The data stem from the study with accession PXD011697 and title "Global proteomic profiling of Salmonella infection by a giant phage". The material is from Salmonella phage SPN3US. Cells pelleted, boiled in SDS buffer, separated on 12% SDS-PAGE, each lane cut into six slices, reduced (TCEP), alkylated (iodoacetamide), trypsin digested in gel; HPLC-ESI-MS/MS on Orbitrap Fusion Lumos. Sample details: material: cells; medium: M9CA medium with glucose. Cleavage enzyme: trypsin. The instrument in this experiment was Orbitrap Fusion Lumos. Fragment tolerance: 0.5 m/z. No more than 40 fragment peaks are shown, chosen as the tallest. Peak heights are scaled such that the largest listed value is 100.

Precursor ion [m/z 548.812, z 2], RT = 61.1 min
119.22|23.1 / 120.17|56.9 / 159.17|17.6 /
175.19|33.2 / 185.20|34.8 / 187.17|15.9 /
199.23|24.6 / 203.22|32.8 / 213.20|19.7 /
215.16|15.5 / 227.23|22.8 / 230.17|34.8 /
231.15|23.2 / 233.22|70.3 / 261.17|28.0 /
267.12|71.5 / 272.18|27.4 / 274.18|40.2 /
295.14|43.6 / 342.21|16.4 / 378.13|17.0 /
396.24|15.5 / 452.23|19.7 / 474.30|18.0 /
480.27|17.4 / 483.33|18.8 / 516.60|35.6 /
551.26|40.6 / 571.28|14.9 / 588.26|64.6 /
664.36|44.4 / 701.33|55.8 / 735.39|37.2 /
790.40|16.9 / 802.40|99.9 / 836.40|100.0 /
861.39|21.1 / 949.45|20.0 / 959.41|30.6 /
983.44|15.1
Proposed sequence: LFTALVNYR
Assignment confidence: near certain
Modifications: none | Explained intensity: 34% | Cleavages seen: 7 of 8 | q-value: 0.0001
Explained peaks: 836.40 y7; 233.22 a2; 120.17 F immonium; 664.36 y5; 551.26 y4; 735.39 y6; 175.19 y1; 261.17 b2; 452.23 y3; 483.33 y8-H2O++; 983.44 y8